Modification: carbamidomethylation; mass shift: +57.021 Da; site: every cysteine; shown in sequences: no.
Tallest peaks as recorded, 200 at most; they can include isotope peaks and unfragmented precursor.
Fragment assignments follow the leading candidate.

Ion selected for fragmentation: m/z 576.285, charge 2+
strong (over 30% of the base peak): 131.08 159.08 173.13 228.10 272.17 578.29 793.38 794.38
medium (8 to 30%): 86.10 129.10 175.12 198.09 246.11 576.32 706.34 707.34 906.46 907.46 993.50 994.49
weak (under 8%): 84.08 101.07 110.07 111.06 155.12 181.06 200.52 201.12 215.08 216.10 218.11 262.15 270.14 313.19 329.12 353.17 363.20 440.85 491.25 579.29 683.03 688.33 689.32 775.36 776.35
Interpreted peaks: 175.12 = y1 +R | 262.15 = y2 +S | 363.20 = y3 +T | 491.25 = y4 +Q | 578.29 = y5 +S | 706.34 = y6 +Q | 793.38 = y7 +S | 906.46 = y8 +L | 993.50 = y9 +S | 159.08 = b2 +SA | 246.11 = b3 +S | 688.33 = y6-H2O | 689.32 = y6-NH3 | 775.36 = y7-H2O | 776.35 = y7-NH3 | 228.10 = b3-H2O | 131.08 = a2 | 218.11 = a3 | 173.13 = internal-SL-CO | 198.09 = internal-SQ-H2O | 201.12 = internal-SL | 216.10 = internal-SQ | 86.10 = Imm-L/I | 101.07 = Imm-Q | 579.29 = y5 iso1 | 707.34 = y6 iso1 | 794.38 = y7 iso1 | 907.46 = y8 iso1 | 994.49 = y9 iso1
Putative IDs: {"SASLSQSQTSR": "99%"}
Theoretical neutral mass: 1150.5578 Da
Matched intensity: 83%
Bond coverage: 9 of 10
Observed mass: 1150.555 Da

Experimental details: The sample was sourced from Mytilus edulis. Proteolysis: trypsin. Which instrument? Q Exactive.